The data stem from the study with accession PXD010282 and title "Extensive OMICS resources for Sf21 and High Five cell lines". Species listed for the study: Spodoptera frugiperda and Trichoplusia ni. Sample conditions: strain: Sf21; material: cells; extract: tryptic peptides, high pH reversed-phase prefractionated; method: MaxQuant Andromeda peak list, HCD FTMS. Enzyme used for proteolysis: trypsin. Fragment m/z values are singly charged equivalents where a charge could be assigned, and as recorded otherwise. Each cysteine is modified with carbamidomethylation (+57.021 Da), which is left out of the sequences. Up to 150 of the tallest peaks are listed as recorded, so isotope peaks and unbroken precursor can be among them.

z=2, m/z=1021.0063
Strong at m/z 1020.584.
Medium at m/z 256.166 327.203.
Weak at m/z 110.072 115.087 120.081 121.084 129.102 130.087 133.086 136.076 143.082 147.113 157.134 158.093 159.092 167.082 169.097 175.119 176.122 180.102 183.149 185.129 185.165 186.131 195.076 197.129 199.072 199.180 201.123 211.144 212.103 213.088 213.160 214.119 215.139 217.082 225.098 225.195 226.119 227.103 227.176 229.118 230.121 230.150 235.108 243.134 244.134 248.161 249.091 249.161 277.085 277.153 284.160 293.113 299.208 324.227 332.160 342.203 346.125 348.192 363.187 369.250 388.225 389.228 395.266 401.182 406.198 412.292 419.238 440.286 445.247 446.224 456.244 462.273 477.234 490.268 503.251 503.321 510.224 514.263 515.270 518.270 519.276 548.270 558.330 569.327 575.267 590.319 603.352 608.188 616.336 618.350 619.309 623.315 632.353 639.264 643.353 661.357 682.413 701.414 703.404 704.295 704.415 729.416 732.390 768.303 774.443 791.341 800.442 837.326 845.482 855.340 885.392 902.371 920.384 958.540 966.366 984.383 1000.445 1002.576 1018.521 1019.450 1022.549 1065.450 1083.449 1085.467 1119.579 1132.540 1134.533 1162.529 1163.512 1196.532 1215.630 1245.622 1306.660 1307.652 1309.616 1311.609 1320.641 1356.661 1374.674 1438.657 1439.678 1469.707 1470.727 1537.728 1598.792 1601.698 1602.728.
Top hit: AIAALYELLVESEEM(+15.99)DTK
Confidence: secure, 99%
Calculated monoisotopic mass: 2039.9973 Da
Bonds covered: 16 of 17
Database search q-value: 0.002
Observed mass: 2039.998 Da
Termini: one end was not made by the enzyme
Order not fixed by the main ion series: A1-I2
Fragment ions:
256.166 → b3
327.203 → b4
185.129 → b2
732.390 → b7
1083.449 → y9
855.340 → y7
791.341 → y7-CH4SO
984.383 → y8
157.134 → a2
920.384 → y8-CH4SO
1132.540 → y10-CH4SO
248.161 → y2
1196.532 → y10
440.286 → b5
406.198 → LYE internal
1019.450 → y9-CH4SO
136.076 → imm Y
510.224 → y4
1537.728 → y13-CH4SO
1245.622 → y11-CH4SO
446.224 → y4-CH4SO
299.208 → a4
639.264 → y5
293.113 → YE internal
229.118 → VE internal
342.203 → LVE internal
147.113 → y1
1309.616 → y11
845.482 → b8
363.187 → y3
412.292 → a5
575.267 → y5-CH4SO
129.102 → y1-H2O
477.234 → ALYE internal
369.250 → IAAL internal
201.123 → VE-CO internal
277.085 → EM(+15.99) internal
348.192 → ALY internal
249.161 → LY-CO internal
130.087 → y1-NH3
346.125 → ESE internal
768.303 → y6
277.153 → LY internal
603.352 → b6
966.366 → y8-H2O
243.134 → EL internal
1438.657 → y12
213.160 → LV internal
115.087 → AA-CO internal
230.121 → VE internal isotope
217.082 → ES internal
230.150 → y2-H2O
185.165 → LV-CO internal
227.176 → LL internal
143.082 → AA internal
199.180 → LL-CO internal
186.131 → b2 isotope
249.091 → EM(+15.99)-CO internal
199.072 → ES-H2O internal
215.139 → EL-CO internal
1065.450 → y9-H2O
837.326 → y7-H2O